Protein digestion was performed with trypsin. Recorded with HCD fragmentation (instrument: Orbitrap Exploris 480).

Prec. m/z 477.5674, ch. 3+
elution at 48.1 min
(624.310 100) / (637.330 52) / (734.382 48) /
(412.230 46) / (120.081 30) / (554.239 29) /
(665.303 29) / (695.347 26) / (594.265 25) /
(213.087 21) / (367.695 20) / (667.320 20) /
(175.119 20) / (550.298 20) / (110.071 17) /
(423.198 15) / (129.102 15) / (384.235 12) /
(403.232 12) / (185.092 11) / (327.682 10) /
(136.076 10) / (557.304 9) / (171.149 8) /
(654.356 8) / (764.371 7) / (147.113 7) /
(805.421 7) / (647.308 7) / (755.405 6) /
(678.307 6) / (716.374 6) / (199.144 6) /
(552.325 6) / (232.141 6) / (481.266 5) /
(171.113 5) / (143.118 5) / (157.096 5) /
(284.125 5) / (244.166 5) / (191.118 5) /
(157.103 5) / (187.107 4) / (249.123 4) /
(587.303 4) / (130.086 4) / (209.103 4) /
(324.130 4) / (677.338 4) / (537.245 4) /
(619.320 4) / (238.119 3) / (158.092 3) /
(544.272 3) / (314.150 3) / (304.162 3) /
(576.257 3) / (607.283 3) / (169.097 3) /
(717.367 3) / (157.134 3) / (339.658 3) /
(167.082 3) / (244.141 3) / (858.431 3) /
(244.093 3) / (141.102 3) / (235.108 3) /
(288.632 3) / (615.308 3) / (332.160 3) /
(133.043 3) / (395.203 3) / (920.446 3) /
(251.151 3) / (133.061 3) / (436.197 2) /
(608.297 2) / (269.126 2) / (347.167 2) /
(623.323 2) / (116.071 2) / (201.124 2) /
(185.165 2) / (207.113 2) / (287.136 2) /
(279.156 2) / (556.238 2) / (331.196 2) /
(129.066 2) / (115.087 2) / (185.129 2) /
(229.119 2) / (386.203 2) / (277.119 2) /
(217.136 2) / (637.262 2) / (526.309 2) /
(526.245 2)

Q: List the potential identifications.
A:
1) HADVMIVAGTC(cam)TR (99%)

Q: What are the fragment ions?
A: 175.119 y1, 436.197 y3, 537.245 y4, 269.126 y4++, 594.265 y5, 665.303 y6, 764.371 y7, 209.103 b2, 324.130 b3, 423.198 b4, 554.239 b5, 667.320 b6, 158.092 y1-NH3, 576.257 y5-H2O, 288.632 y5-H2O++, 395.203 a4, 526.245 a5, 110.071 immonium H, 133.043 immonium C(cam)

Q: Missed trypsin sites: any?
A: No missed cleavages.

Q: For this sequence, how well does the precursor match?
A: We calculate m/z 477.5675, so the error is -0.2 ppm.

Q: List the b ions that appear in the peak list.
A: b2, b3, b4, b5 and b6.

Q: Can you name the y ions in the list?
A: y1, y3, y4, y5, y6 and y7.